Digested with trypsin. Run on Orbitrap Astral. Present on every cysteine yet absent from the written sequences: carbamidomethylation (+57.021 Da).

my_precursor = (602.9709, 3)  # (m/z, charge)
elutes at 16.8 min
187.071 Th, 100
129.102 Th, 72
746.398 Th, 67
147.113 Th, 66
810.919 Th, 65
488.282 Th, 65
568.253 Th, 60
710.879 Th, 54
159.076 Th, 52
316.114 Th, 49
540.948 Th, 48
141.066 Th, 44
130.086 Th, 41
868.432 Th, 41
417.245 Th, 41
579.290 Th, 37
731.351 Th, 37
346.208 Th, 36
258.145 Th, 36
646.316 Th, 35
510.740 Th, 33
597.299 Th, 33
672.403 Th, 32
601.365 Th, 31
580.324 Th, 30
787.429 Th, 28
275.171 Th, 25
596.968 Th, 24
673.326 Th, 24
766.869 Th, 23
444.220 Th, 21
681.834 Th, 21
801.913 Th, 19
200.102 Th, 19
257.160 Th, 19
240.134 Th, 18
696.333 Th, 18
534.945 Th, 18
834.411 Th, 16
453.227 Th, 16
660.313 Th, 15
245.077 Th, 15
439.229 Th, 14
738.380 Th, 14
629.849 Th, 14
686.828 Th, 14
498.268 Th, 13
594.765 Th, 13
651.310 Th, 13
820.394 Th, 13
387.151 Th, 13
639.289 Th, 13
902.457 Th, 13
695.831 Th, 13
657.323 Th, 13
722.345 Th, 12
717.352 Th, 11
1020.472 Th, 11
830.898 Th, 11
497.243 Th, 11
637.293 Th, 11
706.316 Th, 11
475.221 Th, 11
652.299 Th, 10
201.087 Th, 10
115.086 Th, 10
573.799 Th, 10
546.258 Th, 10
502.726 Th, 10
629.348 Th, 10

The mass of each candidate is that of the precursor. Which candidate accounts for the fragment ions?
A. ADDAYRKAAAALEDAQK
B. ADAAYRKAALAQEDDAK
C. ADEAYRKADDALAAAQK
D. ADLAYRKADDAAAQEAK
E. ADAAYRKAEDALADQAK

Selected: C, ADEAYRKADDALAAAQK.

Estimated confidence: firm
Interpreted peaks:
129.102	y1-H2O
130.086	y1-NH3
147.113	y1
159.076	a2
187.071	b2
200.102	int. AQ
201.087	int. EA
245.077	int. DE
257.160	y2-H2O
258.145	y2-NH3
275.171	y2
316.114	b3
346.208	y3
387.151	b4
417.245	y4
444.220	b8-H2O++
453.227	b8++
488.282	y5
510.740	b9++
540.948	y15+++
568.253	b10++
579.290	y16+++
594.765	b11-H2O++
596.968	parent-H2O+++
597.299	parent-NH3+++
601.365	y6
629.348	y12++
629.849	y12++ 13C
651.310	b12-H2O++
660.313	b12++
672.403	y7
686.828	b13-H2O++
695.831	b13++
696.333	b13++ 13C
706.316	b6
710.879	y13++
722.345	b14-H2O++
731.351	b14++
746.398	y14++
766.869	b15++
787.429	y8
801.913	y15-H2O++
810.919	y15++
830.898	b16++
834.411	b7
868.432	y16++
902.457	y9
1020.472	b9